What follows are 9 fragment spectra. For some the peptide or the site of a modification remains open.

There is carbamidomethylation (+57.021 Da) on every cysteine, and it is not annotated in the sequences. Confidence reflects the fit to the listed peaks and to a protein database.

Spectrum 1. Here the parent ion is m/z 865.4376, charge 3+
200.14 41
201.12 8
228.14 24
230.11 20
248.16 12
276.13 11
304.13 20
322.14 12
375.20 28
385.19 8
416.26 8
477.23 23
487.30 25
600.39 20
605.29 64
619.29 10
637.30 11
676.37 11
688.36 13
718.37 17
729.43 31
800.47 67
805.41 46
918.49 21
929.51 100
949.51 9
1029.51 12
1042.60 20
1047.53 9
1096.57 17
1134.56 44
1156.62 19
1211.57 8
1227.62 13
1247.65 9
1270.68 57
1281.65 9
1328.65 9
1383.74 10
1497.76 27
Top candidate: YSAMLAGFQNQINNLEAELAQLR, probability 0.99
Annotation: y8 (929.51) | y7 (800.47) | y11 (1270.68) | int IN-CO (200.14) | y6 (729.43) | y4 (487.30) | int IN (228.14) | y5 (600.39) | y9 (1042.60) | b3-H2O (304.13) | y10 (1156.62) | b3 (322.14) | int FQ (276.13) | b6 (637.30) | b6-H2O (619.29) | b11 (1211.57) | y3 (416.26)

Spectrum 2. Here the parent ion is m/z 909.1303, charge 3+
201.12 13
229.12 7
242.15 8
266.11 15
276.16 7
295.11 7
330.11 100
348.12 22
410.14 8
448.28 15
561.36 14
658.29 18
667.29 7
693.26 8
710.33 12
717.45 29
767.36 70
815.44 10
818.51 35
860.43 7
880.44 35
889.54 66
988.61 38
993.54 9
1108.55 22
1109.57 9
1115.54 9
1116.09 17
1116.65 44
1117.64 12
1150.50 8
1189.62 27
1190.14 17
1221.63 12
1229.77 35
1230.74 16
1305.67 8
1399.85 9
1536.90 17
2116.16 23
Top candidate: EAM[Oxidation]FDTYDTVHAVLQVATGVISTLK, probability 0.99
Annotation: b3-H2O (330.11) | y9 (889.54) | y11 (1116.65) | y10 (988.61) | y12 (1229.77) | y8 (818.51) | y7 (717.45) | y22++ (1189.62) | y20 (2116.16) | b3 (348.12) | y15 (1536.90) | y21++ (1116.09) | y4 (448.28) | y5 (561.36) | int TV (201.12) | y14 (1399.85) | int LQ (242.15) | b6-H2O (693.26) | int M[Oxidation]FD (410.14) | int M[Oxidation]F (295.11)

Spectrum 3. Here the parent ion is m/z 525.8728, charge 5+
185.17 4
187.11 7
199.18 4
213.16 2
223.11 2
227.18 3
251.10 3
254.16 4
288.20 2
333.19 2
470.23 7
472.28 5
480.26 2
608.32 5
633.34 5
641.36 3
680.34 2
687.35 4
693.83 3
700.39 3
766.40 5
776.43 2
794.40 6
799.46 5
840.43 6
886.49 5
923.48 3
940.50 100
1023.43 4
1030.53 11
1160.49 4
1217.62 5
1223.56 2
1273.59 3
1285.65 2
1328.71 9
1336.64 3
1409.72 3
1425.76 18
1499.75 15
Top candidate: SVILLHACAHNPTGVDPRPEQWK, probability 0.60
Annotation: y7 (940.50) | int PTGVD (470.23) | b2 (187.11) | int PRPEQW (794.40) | int PRPEQ (608.32) | int VI-CO (185.17) | int PR (254.16) | int IL-CO (199.18) | y5 (687.35) | y7-NH3 (923.48) | int IL (227.18) | y12 (1409.72) | int PRPE (480.26) | int VI (213.16) | y2 (333.19)

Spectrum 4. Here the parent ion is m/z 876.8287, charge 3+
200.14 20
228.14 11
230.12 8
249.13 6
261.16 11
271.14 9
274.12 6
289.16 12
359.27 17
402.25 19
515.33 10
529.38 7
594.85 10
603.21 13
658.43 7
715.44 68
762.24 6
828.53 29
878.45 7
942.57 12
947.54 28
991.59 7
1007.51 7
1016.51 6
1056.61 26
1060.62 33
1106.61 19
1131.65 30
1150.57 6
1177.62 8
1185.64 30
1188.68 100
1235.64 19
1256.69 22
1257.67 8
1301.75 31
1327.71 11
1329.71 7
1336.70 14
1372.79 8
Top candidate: AAQIELLHALAGIAAENNLGEGILVK, probability 0.99
Annotation: b12 (1188.68) | y7 (715.44) | b10 (1060.62) | b13 (1301.75) | b11 (1131.65) | y11 (1185.64) | y8 (828.53) | b9 (947.54) | y10 (1056.61) | y12 (1256.69) | int NL-CO (200.14) | y3 (359.27) | y9 (942.57) | int NL (228.14) | y13 (1327.71) | b12++ (594.85) | b3 (271.14) | b14 (1372.79) | y5 (529.38) | y6 (658.43)

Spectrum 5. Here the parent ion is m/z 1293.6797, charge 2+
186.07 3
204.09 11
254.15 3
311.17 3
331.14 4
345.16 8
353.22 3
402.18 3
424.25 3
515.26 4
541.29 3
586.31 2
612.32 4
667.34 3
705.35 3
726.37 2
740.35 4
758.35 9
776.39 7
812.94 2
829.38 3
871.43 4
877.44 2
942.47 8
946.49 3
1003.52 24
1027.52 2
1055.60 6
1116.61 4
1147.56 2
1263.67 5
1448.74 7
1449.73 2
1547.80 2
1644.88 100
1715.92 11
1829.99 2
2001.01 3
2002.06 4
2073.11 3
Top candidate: LACVAAGDLAPVNAFIGGLAAQEVMK, probability 0.99
Annotation: y16 (1644.88) | y10 (1003.52) | y17 (1715.92) | b8 (758.35) | b10 (942.47) | b3 (345.16) | y14 (1448.74) | y7 (776.39) | y12 (1263.67) | b9 (871.43) | b8-H2O (740.35) | b5 (515.26) | int ACV (331.14) | y11 (1116.61) | int PVN (311.17) | int ACVA (402.18) | y9 (946.49) | y6 (705.35) | y15 (1547.80) | b6 (586.31)

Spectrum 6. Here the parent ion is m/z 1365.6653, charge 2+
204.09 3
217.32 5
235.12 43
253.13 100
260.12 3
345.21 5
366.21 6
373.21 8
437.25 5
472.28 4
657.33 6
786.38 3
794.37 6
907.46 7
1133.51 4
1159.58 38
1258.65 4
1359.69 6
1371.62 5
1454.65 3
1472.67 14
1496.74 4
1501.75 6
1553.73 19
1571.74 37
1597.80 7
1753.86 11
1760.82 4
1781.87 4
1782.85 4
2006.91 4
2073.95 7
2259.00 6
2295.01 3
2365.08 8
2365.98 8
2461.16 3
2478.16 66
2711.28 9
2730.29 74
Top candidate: none found

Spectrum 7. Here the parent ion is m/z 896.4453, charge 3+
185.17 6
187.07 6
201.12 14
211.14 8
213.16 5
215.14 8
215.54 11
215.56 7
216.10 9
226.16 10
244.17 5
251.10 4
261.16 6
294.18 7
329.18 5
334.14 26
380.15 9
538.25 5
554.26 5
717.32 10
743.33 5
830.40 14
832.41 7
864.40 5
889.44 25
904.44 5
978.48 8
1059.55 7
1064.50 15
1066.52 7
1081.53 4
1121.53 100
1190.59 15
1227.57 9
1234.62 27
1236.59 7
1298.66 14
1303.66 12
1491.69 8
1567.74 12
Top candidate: SEALNLPTVRDWALEDSSQELWK, probability 0.25 or GSAICM[Oxidation]YSMADIRRVFLGPYAHR, probability 0.10
Another sequence also explains some of the peaks.
Annotation (best match): y9 (1121.53) | y12 (1491.69)

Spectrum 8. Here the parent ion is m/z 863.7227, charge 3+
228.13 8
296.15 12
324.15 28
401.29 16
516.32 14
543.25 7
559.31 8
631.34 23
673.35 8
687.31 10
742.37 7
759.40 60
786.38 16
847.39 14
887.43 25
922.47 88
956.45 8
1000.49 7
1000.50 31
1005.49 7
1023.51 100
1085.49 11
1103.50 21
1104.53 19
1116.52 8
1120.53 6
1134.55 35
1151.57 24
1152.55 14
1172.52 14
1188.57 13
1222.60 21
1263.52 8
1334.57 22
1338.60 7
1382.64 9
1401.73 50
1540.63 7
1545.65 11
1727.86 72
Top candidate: [Gln->pyro-Glu]-QSQIQLMDDGGSSATSPETPDSGVAK, probability 0.45
Annotation: y12 (1188.57) | y7 (673.35) | y10 (1000.49)

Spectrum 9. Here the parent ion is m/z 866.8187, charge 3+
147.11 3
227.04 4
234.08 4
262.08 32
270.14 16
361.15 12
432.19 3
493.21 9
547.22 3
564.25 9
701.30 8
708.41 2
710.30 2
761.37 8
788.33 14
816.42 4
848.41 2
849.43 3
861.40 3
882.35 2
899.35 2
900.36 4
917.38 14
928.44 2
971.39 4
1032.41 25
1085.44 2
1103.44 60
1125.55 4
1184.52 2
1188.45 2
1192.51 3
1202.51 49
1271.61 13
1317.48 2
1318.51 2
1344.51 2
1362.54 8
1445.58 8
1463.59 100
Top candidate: unidentified

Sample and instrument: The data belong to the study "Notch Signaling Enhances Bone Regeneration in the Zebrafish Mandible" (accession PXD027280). The sample was obtained from Danio rerio. The study asks how Notch signaling affects bone regeneration after mandibular injury in zebrafish, using pharmacological Notch inhibition and conditional transgenic Notch stimulation. Proteomics of the regenerating mandible tissue was used to examine how Notch shapes the metabolic landscape of the callus. Homogenized mandible tissue protein (200 µg) digested by FASP with LysC and trypsin, C18 desalted; nanoUPLC 180 min reversed-phase gradient on Q Exactive HF, positive ESI, Top15 data-dependent HCD. Digested with trypsin. Recorded on Q Exactive HF. Multiply charged fragments may be listed at their singly charged m/z, since the data were charge-deconvoluted.